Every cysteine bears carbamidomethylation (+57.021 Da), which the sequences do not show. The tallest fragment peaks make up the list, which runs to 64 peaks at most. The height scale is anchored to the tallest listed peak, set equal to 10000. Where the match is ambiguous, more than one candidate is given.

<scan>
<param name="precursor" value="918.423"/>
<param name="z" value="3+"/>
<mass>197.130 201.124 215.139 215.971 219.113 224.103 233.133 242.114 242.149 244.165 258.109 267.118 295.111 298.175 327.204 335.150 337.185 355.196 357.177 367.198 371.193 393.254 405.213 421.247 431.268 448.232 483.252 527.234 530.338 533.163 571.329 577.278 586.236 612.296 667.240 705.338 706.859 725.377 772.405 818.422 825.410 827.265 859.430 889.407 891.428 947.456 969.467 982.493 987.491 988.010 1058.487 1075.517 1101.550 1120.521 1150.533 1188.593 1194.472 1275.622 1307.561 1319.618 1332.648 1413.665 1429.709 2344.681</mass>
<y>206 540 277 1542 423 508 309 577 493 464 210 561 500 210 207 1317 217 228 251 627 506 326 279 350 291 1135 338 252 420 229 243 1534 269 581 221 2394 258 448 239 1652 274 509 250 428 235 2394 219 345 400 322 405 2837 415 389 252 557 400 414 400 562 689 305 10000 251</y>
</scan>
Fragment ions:
y2 +CR	335.150
y3 +L	448.232
y4 +E	577.278
y5 +Q	705.338
y6 +L	818.422
y7 +E	947.456
y8 +Q	1075.517
y9 +L	1188.593
y10 +S	1275.622
y11 +G	1332.648
y12 +P	1429.709
b2 +YM	295.111
b5 +EEN	667.240
b6 +C	827.265
y8-NH3	1058.487
y12-NH3++	706.859
a2	267.118
int(SL)	201.124
int(PGS-H2O)	224.103
int(PGS)	242.114
int(LQ)	242.149
int(QE)	258.109
int(PSL)	298.175
int(SLPG)	355.196
int(LQE)	371.193
int(PGSLQ)	483.252
int(EENC)	533.163
int(PGSLQE)	612.296
Leading candidate: YMEENCPSLSLPGSLQELQELCR, high
Chemical formula: C115H185N31O41S3 | Monoisotopic mass: 2752.2506 Da | Bonds covered: 14 of 22 | Source protein: Troponin I, skeletal, fast 2b.1 (tnni2b.1, Q567W1) | Residues: 40-62 | Taxon: Danio rerio | Observed mass: 2752.247 Da | Order taken from the database: Y1-M2, E3-N5, P7-L11, C22-R23

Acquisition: Organism(s): Danio rerio. Digestion enzyme: trypsin. The peptides were measured on Q Exactive HF. The peak lists were processed by MaxQuant, which moves fragments of known charge to their 1+ m/z.